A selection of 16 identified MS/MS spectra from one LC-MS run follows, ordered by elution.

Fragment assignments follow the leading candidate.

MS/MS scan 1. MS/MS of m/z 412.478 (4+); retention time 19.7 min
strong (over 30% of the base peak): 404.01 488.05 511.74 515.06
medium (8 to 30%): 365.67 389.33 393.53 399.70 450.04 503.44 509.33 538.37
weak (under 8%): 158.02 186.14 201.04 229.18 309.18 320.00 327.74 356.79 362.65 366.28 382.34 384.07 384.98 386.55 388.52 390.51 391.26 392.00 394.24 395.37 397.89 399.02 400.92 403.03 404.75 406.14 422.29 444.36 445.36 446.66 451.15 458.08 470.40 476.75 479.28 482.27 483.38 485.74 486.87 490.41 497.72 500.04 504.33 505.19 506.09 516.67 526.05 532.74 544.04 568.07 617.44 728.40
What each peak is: y_12^3+ (488.05); y_13^3+ (511.74); y_6^2+ (365.67); y_11^3+ or b_8-H2O^2+ (450.04); y_8^2+ (479.28); b_2 (186.14); y_7^2+ (422.29); y_5 (617.44)
Sequence: NANFDKNLLDNIKK
Match probability: 99%
Alternatives: none

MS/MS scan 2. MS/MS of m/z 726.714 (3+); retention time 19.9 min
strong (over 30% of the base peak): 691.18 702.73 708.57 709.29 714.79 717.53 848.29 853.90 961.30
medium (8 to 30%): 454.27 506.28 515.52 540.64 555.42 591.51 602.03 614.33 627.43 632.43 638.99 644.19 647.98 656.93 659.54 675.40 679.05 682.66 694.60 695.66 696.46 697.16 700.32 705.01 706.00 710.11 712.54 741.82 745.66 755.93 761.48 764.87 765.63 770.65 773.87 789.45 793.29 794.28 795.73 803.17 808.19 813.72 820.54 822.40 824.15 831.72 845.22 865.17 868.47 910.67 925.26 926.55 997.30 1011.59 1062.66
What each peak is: y_7 (848.29); y_17^2+ or y_8 (961.30); y_15^2+ (853.90); b_13^2+ (709.29); y_6 (761.48); y_5 (632.43); y_16^2+ (910.67); b_14^2+ (773.87); b_9^2+ (515.52); y_9 (1062.66); b_4-H2O (454.27)
Sequence: EQTITIKNTSTLSEEEINK
Match probability: 99%
Alternatives: none

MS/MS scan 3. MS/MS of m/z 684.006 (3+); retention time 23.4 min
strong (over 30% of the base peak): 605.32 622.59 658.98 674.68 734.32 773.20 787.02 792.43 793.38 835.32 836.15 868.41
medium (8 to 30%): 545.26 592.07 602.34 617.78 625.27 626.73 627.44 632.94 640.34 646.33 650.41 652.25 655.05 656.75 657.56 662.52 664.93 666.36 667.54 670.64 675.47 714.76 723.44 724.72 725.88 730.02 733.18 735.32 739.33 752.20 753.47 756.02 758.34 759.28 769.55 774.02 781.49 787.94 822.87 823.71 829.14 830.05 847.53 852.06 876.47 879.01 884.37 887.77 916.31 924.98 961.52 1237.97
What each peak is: y_6 (734.32); y_14^2+ (787.02); y_5 (605.32); b_12^2+ (658.98); y_15^2+ (868.41); b_11^2+ (602.34); y_13^2+ (730.02); y_16^2+ (924.98); y_6 13C (735.32); b_13^2+ (723.44); y_7 (847.53); y_8 (961.52); b_14^2+ (752.20); b_10^2+ (545.26)
Sequence: SNLYNPKNSANIEGFEPR
Match probability: 99%
Alternatives: none

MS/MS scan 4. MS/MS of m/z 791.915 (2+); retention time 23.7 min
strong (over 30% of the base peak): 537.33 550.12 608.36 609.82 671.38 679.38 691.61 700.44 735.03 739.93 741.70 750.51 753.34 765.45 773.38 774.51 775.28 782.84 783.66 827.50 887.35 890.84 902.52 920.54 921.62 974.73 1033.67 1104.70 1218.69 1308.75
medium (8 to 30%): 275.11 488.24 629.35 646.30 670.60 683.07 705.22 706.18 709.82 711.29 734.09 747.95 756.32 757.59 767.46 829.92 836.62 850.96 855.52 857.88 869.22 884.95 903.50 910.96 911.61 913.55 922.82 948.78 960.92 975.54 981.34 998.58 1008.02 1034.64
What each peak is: y_8 (920.54); y_9 (1033.67); y_5 (608.36); y_6 (679.38); y_11 (1218.69); p-H2O^2+ (782.84); y_12^2+ (691.61); y_10 (1104.70); y_13^2+ (735.03); y_4 (537.33); b_7-H2O (773.38); b_12 (1308.75); y_8 13C (921.62); b_5 (550.12); y_11^2+ (609.82); y_2 (275.11); b_6-NH3 (646.30); b_9 (975.54); y_9 13C (1034.64)
Sequence: NSYNAIQLAAFDKK
Match probability: 99%
Alternatives: none

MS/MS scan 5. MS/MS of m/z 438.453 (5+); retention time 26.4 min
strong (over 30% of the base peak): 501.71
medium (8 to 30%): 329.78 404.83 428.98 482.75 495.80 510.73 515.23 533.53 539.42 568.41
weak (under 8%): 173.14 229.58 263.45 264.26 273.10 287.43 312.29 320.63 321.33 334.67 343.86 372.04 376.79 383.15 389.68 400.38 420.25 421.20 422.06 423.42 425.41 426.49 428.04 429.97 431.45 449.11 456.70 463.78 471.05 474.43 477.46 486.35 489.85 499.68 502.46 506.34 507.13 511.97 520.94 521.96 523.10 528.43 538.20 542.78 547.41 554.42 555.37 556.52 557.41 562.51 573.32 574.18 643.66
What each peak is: y_14^3+ (501.71); b_10-H2O^2+ or y_15^3+ (539.42); y_16^3+ (568.41); y_13^3+ (482.75); b_5 (573.32); y_10^2+ (547.41); b_4 (486.35); b_5 13C (574.18)
Sequence: MKIISIGTNHAGTSFLRTLK
Match probability: 98%
Alternatives: none

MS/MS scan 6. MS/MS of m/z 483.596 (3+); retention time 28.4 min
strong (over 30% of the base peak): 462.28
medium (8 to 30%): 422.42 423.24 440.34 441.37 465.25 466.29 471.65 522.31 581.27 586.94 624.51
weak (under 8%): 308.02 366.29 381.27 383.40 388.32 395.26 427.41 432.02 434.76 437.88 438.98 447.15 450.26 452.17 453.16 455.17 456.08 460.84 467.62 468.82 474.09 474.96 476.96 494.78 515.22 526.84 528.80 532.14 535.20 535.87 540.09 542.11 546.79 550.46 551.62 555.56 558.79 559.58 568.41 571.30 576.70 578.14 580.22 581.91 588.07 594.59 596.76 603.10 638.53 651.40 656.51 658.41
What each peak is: y_10^2+ (586.94); y_9^2+ or b_9-H2O^2+ (522.31); y_7^2+ (422.42); y_3 (388.32)
Sequence: M[+15.9949]EESLLDNIIKK
Match probability: 90%
Alternatives: none

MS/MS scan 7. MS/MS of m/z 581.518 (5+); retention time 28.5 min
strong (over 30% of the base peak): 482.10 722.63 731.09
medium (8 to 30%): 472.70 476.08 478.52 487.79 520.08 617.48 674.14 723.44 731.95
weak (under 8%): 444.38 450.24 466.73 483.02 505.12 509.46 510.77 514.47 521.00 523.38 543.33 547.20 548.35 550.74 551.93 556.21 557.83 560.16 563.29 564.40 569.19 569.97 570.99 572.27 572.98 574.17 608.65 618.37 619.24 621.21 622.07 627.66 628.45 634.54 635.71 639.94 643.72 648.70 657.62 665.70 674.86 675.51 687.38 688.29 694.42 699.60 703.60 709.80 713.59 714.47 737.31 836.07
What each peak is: y_13^2+ (722.63); y_13^3+ (482.10); b_12^2+ (731.09); b_12^3+ (487.79); b_10^2+ or y_11^2+ (617.48); y_12^2+ (674.14); b_4-H2O or y_13-H2O^3+ (476.08); b_13^3+ or y_14^3+ (520.08)
Sequence: SSYRVHKLFDNLPLSEESSQGLRLK
Match probability: 90%
Alternatives: none

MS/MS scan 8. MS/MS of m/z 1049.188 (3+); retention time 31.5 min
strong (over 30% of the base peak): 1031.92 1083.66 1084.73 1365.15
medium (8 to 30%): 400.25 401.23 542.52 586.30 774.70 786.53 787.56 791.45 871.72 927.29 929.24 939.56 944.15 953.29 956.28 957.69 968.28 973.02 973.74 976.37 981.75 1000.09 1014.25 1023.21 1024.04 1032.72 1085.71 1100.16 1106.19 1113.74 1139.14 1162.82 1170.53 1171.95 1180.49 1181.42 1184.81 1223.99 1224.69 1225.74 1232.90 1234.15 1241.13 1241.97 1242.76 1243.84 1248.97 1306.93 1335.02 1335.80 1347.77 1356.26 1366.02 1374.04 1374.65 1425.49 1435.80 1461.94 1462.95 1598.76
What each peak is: y_10 (1083.66); b_27-H2O^2+ or b_27-NH3^2+ (1365.15); y_10 13C (1084.73); b_20^2+ (1031.92); y_3 (400.25); b_27^2+ (1374.04); b_20-H2O^2+ (1023.21); y_12 (1241.97); y_7 (786.53); b_18-H2O^2+ (944.15); b_19^2+ (981.75); y_26^2+ (1335.02); y_14 13C (1462.95); b_23^2+ (1180.49); y_14 (1461.94); b_18^2+ (953.29); y_7 13C (787.56); y_5 (586.30); b_17^2+ (871.72); b_24^2+ (1223.99); y_3 13C (401.23); y_11 (1184.81); y_10^2+ (542.52)
Sequence: YVSQGGGTDAEKLQYSGYGTPTVSISVPQR
Match probability: 90%
Alternatives: none

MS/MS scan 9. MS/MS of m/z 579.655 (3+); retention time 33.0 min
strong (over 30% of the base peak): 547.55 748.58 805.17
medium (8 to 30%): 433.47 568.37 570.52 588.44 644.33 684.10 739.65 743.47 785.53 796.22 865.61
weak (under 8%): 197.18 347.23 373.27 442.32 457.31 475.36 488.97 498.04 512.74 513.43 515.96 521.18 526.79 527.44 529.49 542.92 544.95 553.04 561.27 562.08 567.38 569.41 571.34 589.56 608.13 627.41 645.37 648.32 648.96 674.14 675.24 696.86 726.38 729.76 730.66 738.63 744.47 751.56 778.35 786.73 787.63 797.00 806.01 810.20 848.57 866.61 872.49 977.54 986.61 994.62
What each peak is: y_14^2+ (805.17); y_13^2+ (748.58); y_9^2+ (547.55); b_13^2+ or y_13-H2O^2+ (739.65); b_6 (644.33); y_12^2+ (684.10); y_5-H2O (570.52); y_7^2+ (433.47); b_14^2+ or y_14-H2O^2+ (796.22); y_7 (865.61); y_5 (588.44); b_7 (743.47); y_6 (751.56); y_3 (347.23); y_4 (475.36); b_8 (872.49); b_6 13C (645.37); y_8 (994.62); b_9 (986.61); b_7 13C (744.47); y_7 13C (866.61); y_5 13C (589.56); b_5 (529.49); y_4-H2O (457.31); b_4 (442.32); y_5-H2O 13C (571.34)
Sequence: KIEASDVENYIKSLK
Match probability: 99%
Alternatives: none

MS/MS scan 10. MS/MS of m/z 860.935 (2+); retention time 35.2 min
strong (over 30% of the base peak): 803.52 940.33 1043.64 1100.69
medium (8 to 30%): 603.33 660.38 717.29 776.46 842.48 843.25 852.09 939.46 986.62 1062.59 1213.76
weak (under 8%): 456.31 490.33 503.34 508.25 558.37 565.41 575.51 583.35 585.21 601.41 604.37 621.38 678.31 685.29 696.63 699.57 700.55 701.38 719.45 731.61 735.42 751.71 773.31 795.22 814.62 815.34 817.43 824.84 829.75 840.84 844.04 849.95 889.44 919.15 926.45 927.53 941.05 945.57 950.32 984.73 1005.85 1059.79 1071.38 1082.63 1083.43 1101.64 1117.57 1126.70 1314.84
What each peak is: y_12 (1100.69); y_11 (1043.64); y_10 (986.62); y_8 (776.46); y_13 (1213.76); b_6-H2O (603.33); b_8-H2O (717.29); p-H2O^2+ (852.09); b_7-H2O (660.38); b_10-H2O (927.53); b_10 (945.57); b_6 (621.38); y_7 (719.45); b_5 (508.25); b_5-H2O (490.33); y_14 (1314.84); b_12 (1117.57); b_8 (735.42); b_7 (678.31); y_5 (503.34); y_12-H2O (1082.63); y_12 13C (1101.64)
Sequence: SGDFTIGGPIGDTGLTGR
Match probability: 99%
Alternatives: none

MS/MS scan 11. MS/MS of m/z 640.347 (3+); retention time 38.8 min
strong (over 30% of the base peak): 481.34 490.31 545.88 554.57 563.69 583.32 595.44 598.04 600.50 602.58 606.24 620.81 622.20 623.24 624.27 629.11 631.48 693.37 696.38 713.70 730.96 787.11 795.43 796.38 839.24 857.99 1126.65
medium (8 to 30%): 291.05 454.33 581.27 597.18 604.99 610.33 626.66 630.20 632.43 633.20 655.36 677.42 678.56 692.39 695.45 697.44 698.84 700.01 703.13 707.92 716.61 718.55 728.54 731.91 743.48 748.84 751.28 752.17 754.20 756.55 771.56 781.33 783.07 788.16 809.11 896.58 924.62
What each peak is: y_14^2+ (839.24); y_6 (795.43); y_6 13C (796.38); b_8 (896.58); b_6-NH3 (695.45)
Sequence: IEIEINPSDLKIDTYR
Match probability: 98%
Alternatives: none

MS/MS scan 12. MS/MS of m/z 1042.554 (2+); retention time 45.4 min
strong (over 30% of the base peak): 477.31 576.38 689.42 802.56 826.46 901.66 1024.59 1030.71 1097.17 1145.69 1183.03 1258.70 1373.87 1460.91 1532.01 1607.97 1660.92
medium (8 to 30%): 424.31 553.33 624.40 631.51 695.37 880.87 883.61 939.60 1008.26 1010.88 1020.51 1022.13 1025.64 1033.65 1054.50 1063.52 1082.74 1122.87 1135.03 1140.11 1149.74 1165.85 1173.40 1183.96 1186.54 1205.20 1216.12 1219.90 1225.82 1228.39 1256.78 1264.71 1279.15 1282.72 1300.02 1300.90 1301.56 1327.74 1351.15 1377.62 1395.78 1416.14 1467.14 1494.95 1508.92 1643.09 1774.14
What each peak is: y_8 (802.56); y_14 (1460.91); y_12 (1258.70); y_7 (689.42); y_11 (1145.69); y_10 (1030.71); y_15 (1532.01); y_16 (1660.92); y_5 (477.31); y_13 (1373.87); y_6 (576.38); b_8 (826.46); b_15 (1607.97); y_9 (901.66); b_12 (1282.72); b_4 (424.31); b_5 (553.33); b_6 (624.40); b_13 (1395.78); b_14 (1508.92); b_10 (1054.50); y_9-H2O (883.61); p-H2O^2+ (1033.65); b_12-H2O (1264.71); y_17 (1774.14); b_9 (939.60)
Sequence: [-17.0265]-QAKIEASDLDEVLLVGGSTR
Match probability: 99%
Alternatives: none

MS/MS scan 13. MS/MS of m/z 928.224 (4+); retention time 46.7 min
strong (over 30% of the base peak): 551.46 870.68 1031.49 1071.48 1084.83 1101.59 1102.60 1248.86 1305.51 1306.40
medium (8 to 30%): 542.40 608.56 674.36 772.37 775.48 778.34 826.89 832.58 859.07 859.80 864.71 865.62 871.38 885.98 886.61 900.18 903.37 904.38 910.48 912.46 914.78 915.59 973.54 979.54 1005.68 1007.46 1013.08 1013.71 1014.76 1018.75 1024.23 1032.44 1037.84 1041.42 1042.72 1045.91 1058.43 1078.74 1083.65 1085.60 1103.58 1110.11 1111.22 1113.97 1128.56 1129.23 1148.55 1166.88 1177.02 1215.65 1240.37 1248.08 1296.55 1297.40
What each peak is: b_21^2+ (1305.51); y_10 (1101.59); y_10^2+ (551.46); b_27^3+ (1084.83); b_19^2+ (1166.88); y_7 (775.48); y_11 (1215.65); y_6 (674.36); b_20^2+ or y_21^2+ (1248.08); b_18^2+ (1110.11)
Sequence: EKFDQLRGQNEVEKFLEQLYNPTQTSQSPQK
Match probability: 90%
Alternatives: none

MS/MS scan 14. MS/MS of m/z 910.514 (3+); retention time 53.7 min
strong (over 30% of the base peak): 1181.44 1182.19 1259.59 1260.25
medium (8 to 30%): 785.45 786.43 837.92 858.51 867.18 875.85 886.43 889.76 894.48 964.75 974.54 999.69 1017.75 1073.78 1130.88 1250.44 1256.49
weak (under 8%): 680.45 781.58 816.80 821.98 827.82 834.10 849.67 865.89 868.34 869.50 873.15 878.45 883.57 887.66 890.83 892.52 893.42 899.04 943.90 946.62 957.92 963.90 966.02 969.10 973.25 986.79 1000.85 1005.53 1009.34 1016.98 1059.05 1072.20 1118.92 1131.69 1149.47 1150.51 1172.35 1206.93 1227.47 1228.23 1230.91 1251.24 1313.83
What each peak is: y_23^2+ (1259.59); y_21^2+ (1181.44); b_24^3+ (875.85); y_7 (785.45); y_20^2+ (1130.88); y_8 (886.43); y_19^2+ (1073.78); y_9 (999.69); b_23^3+ (837.92); y_7 13C (786.43); b_23^2+ (1256.49); y_18^2+ (1016.98); y_9 13C (1000.85)
Sequence: IVGVTNLM[+15.9949]DENEIKSALTPVLKELS
Match probability: 90%
Alternatives: none

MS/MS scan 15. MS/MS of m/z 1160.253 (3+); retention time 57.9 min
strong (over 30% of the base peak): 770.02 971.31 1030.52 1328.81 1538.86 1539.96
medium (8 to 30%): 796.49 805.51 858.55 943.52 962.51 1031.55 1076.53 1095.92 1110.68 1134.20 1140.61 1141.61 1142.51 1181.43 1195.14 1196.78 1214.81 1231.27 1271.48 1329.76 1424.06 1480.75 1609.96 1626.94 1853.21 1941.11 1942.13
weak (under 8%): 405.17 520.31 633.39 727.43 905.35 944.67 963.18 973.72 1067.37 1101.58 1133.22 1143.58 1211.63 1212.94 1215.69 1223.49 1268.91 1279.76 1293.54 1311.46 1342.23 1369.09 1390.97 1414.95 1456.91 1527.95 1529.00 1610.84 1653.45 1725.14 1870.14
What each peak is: y_13 (1538.86); y_13^2+ (770.02); b_18^2+ (971.31); b_12 or y_11 (1328.81); y_13 13C (1539.96); y_8 (1030.52); y_6 (796.49); y_9-NH3 (1141.61); b_18 (1941.11); y_14 (1609.96); y_7 (943.52); y_8 13C (1031.55); y_9-H2O (1140.61); b_15 (1626.94); b_11-H2O (1196.78); b_18 13C (1942.13); b_11 (1214.81); b_27^2+ (1480.75); y_19^2+ or b_20^2+ (1076.53); b_26^2+ (1424.06); b_21-H2O^2+ (1095.92); b_8 (858.55); y_20^2+ (1133.22); y_5 (633.39); y_23^2+ (1311.46); y_14 13C (1610.84); b_28-H2O^2+ (1529.00); b_17 (1870.14); b_26-H2O^2+ (1414.95); b_10 (1101.58); b_11 13C (1215.69); y_3 (405.17); b_24^2+ (1268.91); y_7 13C (944.67); b_25^2+ (1342.23); b_13 (1456.91); b_9 (973.72); y_4 (520.31); b_14 (1527.95); b_7-H2O (727.43)
Sequence: SKLEADTIDQLNQAVENAPLGLQSFYLDTER
Match probability: 99%
Alternatives: none

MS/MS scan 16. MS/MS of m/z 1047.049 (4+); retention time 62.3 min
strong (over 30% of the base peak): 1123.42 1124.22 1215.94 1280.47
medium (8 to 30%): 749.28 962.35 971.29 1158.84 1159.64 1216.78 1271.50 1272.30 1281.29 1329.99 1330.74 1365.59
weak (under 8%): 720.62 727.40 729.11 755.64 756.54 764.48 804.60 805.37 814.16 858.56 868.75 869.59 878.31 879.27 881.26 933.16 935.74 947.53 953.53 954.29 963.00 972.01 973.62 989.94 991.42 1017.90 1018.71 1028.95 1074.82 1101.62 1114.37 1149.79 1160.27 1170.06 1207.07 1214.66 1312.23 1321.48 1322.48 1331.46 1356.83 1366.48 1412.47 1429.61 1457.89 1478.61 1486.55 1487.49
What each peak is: y_19^2+ (1123.42); y_22^2+ (1280.47); y_21^2+ (1215.94); b_18^2+ (971.29); y_23^2+ (1329.99); y_20^2+ (1158.84); y_24^2+ (1365.59); y_19^3+ (749.28); y_22-H2O^2+ or y_22-NH3^2+ (1271.50); b_18-H2O^2+ or b_18-NH3^2+ (962.35); b_8 (858.56); b_11 (1214.66); b_14^2+ (764.48); y_18^2+ (1074.82); b_9 (973.62)
Sequence: SKLEADTIDQLNQAVENAPLGLQSFYLDTERFGVFQK
Match probability: 99%
Alternatives: none

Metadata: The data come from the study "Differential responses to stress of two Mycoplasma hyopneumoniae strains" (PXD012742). Species listed for the study: Mesomycoplasma hyopneumoniae J and Mesomycoplasma hyopneumoniae 7448. The study compares proteome responses to heat and oxidative stress between a pathogenic (7448) and a non-pathogenic (J) strain of Mycoplasma hyopneumoniae. Cultures of each strain were grown under control or stress conditions, with biological replicates each analysed twice by LC-MS/MS. Peptides were generated by digestion with trypsin. Tandem mass spectra were obtained on LTQ Orbitrap Elite by means of CID fragmentation. Low-resolution MS/MS; allow 0.5 m/z on fragment masses.